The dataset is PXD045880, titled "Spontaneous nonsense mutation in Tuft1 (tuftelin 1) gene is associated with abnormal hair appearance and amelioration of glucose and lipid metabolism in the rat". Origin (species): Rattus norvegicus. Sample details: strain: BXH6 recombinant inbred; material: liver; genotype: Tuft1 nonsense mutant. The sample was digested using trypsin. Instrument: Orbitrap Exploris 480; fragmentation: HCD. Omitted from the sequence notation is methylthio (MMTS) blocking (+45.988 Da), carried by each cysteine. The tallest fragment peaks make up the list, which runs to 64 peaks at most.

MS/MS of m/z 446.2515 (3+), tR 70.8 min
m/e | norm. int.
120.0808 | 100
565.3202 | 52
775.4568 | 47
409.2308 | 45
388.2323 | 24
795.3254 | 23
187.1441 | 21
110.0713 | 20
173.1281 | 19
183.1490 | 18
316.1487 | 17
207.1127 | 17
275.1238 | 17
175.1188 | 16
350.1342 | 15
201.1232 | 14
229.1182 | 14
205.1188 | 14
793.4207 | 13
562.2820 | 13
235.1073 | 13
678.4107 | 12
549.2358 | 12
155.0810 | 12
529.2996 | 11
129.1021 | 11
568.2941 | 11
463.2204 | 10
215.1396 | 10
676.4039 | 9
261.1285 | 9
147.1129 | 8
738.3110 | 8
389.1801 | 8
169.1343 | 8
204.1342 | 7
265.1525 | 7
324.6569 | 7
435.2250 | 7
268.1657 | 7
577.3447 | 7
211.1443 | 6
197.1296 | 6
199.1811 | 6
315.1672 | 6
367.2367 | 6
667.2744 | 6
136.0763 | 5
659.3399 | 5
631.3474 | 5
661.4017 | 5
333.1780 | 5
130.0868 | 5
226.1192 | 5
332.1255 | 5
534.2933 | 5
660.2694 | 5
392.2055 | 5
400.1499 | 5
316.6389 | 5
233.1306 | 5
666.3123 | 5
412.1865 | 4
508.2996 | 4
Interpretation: FSDLVPIGVPHR (prob. 99%)
Modifications: none
Chemical formula: C62H97N17O16
Calculated mass: 1335.7299 Da
Bond coverage: 9 of 11
Precursor neutral mass: 1335.733 Da
Assigned peaks: 110.0713 = H immonium; 120.0808 = F immonium; 169.1343 = internal-VP-CO; 175.1188 = y1; 183.1490 = internal-PI-CO; 197.1296 = internal-VP; 201.1232 = internal-DL-CO; 205.1188 = y3 2+; 207.1127 = a2; 211.1443 = internal-PI; 229.1182 = internal-DL; 235.1073 = b2; 268.1657 = internal-PIG; 316.1487 = internal-SDL; 332.1255 = b3-H2O; 350.1342 = b3; 367.2367 = internal-VPIG; 388.2323 = y7 2+; 392.2055 = y3-NH3; 409.2308 = y3; 435.2250 = a4; 463.2204 = b4; 508.2996 = y4; 534.2933 = a5; 562.2820 = b5; 565.3202 = y5; 631.3474 = a6; 659.3399 = b6; 678.4107 = y6; 775.4568 = y7